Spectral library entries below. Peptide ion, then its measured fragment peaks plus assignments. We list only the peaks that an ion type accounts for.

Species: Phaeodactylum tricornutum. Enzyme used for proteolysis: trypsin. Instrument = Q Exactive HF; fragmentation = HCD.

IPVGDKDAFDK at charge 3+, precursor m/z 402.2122
120.081 50 immonium F
129.102 100 y1-H2O
130.087 50 y1-NH3
147.113 68 y1
244.130 11 y2-H2O
262.140 14 y2
369.178 5 internal-PVGD
409.210 7 y3
416.177 12 internal-GDKD
448.214 14 y8++
480.246 14 y4
497.748 4 y9++
595.271 15 y5
895.409 19 y8
Confidence: 0.99

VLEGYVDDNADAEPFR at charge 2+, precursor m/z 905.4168
120.081 14 immonium F
136.076 64 immonium Y
175.119 38 y1
185.165 100 a2
187.070 9 internal-EG
193.097 10 internal-GY-CO
213.159 47 b2
215.139 8 internal-LE-CO
221.092 7 internal-GY
243.134 24 internal-LE
300.154 11 internal-LEG
320.161 8 internal-GYV
350.134 12 internal-EGY
402.211 24 y3-NH3
419.239 81 y3
449.201 9 internal-EGYV
548.278 9 y4
619.322 63 y5
805.385 12 y7
919.419 26 y8
1034.451 27 y9
1149.478 65 y10
1248.566 47 y11
1468.618 24 y13
1597.680 14 y14
Confidence: 0.99

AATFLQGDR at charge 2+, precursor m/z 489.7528
101.071 27 immonium Q
115.087 30 a2
120.081 94 immonium F
143.081 26 b2
158.092 26 y1-NH3
175.119 100 y1
226.118 24 b3-H2O
244.129 18 b3
347.166 24 y3
475.224 40 y4
588.309 69 y5
735.380 36 y6
836.422 22 y7
Confidence: 0.99

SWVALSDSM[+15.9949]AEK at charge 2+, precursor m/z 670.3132
129.102 19 y1-H2O
130.086 4 y1-NH3
147.113 15 y1
157.134 3 internal-AL-CO
159.092 6 immonium W
171.113 10 internal-VA
185.127 4 internal-AL
201.123 3 internal-LS
246.124 80 a2
274.119 100 b2
347.194 9 y3
373.186 24 b3
517.260 14 y5-CH4SO
581.259 6 y5
632.293 3 y6-CH4SO
696.289 5 y6
719.319 19 y7-CH4SO
783.312 16 y7
832.403 11 y8-CH4SO
896.404 13 y8
903.440 29 y9-CH4SO
967.434 15 y9
1002.507 12 y10-CH4SO
1066.523 10 y10
Confidence: 0.99

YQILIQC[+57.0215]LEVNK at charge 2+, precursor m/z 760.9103
101.072 5 immonium Q
129.102 19 y1-H2O
130.087 3 y1-NH3
136.076 100 immonium Y
147.112 6 y1
199.180 6 internal-IL-CO
214.155 5 internal-QI-CO
227.175 12 internal-IL
229.117 3 internal-EV
242.150 7 internal-QI
243.133 3 internal-LE
261.156 15 y2
275.102 14 b2-NH3
292.129 77 b2
355.234 4 internal-QIL
385.156 4 internal-C[+57.0215]LE-H2O
387.198 4 b3-H2O
403.163 5 internal-C[+57.0215]LE
405.213 25 b3
489.267 5 y4
873.418 7 y7-NH3
1003.513 12 y8
1116.606 6 y9
Confidence: 0.99